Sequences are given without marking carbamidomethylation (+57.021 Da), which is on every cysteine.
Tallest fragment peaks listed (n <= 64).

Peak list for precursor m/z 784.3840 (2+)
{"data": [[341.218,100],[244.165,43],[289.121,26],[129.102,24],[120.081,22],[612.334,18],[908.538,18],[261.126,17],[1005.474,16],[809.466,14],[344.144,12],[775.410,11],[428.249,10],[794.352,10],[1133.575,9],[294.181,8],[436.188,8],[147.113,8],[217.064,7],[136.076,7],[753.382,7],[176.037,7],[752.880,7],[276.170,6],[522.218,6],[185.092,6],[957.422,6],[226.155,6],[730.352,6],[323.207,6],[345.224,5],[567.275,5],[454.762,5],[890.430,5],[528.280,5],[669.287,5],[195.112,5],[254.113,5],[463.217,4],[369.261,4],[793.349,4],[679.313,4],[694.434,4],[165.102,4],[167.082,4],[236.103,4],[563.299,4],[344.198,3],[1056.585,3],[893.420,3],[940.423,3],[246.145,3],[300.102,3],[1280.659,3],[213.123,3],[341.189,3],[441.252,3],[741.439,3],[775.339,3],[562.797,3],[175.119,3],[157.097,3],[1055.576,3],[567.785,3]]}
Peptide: (carb)-MLFKDDYPSSPPK
Confidence in the match: 0.90
Precursor mass error: +9.3 ppm; Bonds covered: 9 of 12; Protein: SUMO-conjugating enzyme UBC9 (UBE2I, P63279); Species: Homo sapiens
Annotated peaks: y(1) (147.113) | y(2) (244.165) | y(3) (341.218) | y(4) (428.249) | y(6) (612.334) | y(8) (890.430) | y(10)++ (567.275) | b(4) (563.299) | b(6) (793.349) | y(1)-H2O (129.102) | y(2)-H2O (226.155) | y(3)-H2O (323.207) | b(6)-H2O (775.339) | int(PS-CO) (157.097) | int(PS-H2O) (167.082) | int(PS) (185.092) | int(PP) (195.112) | int(FK) (276.170) | int(KDDY) (522.218) | imm. F (120.081) | imm. Y (136.076)

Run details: This one is from Homo sapiens. Sample details: clinical group: histologically normal; time: fetal; material: gut; extract: basic reversed-phase peptide fractionation; method: basic reversed-phase fractionation, LTQ Orbitrap Elite; fraction: 22. Digested with trypsin. Ions fragmented via HCD.